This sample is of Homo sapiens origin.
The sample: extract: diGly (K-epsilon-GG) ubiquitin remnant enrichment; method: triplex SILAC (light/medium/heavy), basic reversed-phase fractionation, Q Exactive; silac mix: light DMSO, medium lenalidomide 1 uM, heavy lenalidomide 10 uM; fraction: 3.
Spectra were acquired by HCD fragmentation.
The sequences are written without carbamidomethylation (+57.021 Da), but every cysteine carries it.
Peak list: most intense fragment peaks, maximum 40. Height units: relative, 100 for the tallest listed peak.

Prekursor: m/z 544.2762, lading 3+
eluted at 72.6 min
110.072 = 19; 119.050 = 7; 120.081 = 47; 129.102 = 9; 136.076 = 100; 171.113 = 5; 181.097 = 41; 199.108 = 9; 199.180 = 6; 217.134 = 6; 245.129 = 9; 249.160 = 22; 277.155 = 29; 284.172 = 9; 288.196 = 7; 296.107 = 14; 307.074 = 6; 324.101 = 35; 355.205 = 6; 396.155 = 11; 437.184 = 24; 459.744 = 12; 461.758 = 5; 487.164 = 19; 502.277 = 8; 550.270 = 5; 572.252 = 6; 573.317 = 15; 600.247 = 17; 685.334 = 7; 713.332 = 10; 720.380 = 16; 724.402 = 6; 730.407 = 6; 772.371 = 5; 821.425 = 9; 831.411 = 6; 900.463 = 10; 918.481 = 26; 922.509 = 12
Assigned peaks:
  284.172 y2 +HK
  355.205 y3 +A
  502.277 y4 +F
  573.317 y5 +A
  720.380 y6 +F
  821.425 y7 +T
  918.481 y8 +P
  459.744 y8 2+
  324.101 b2 +YC
  487.164 b3 +Y
  600.247 b4 +L
  713.332 b5 +L
  129.102 y1-H2O
  900.463 y8-H2O
  296.107 a2
  572.252 a4
  685.334 a5
  171.113 int PT-CO
  181.097 int PT-H2O
  199.108 int PT
  249.160 int YL-CO
  277.155 int YL
  437.184 int CYL
  550.270 int CYLL
  110.072 H immonium
  120.081 F immonium
  136.076 Y immonium
Peptide call: YCYLLPTFAFAHK
Confidence in the match: confident
Molecular formula: C80H111N17O18S
Calculated monoisotopic mass: 1629.8014 Da
Error: +3.3 ppm
Bond coverage: 10 of 12
Taxon: Homo sapiens
Observed mass: 1629.807 Da
Order not shown by the fragments: Y1-C2, H12-K13